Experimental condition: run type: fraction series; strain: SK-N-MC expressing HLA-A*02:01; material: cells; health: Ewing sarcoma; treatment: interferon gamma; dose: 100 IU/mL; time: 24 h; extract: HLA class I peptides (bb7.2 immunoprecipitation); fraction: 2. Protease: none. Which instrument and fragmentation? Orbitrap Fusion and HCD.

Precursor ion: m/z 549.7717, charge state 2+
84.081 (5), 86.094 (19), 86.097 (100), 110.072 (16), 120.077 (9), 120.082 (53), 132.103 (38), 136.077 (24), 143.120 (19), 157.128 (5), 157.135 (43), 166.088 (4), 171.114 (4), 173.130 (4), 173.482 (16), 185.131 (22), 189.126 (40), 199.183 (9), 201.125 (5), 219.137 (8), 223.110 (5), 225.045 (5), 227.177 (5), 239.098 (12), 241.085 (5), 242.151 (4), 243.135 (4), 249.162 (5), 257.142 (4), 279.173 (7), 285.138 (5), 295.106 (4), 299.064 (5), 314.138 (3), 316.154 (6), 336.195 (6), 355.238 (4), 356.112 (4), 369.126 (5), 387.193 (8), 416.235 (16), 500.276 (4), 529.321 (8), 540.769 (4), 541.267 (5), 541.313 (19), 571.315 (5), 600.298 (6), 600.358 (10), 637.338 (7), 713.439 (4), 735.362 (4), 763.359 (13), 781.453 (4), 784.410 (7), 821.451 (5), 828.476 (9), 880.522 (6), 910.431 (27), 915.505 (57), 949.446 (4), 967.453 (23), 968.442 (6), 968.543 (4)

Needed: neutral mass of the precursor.
The expression (m/z − 1.00728) × 2 evaluates to 1097.529 Da.

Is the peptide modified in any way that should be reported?
No, there is none to report.

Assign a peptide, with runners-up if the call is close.
LLEEDYFGL, 99%

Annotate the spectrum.
L/I immonium (86.097), F immonium (120.082), y2+ (189.126), y1+ (132.103), b7+ (910.431), Y immonium (136.077), b8+ (967.453), b6+ (763.359), a2+ (199.183), b5+ (600.298), y3+ (336.195), b2+ (227.177), precursor-NH3++ (541.267), b8-H2O+ (949.446), precursor-H2O++ (540.769), internal LE (243.135), y2-H2O+ (171.114), a6+ (735.362)
Looks chimeric with: ALSDLALHFL/2 at m/z 550.31, with b2+ (185.131), y2+ (279.173), b4+ (387.193), y3+ (416.235), b5+ (500.276), y4+ (529.321), b6+ (571.315), y5+ (600.358), y6+ (713.439), y7+ (828.476), y8+ (915.505)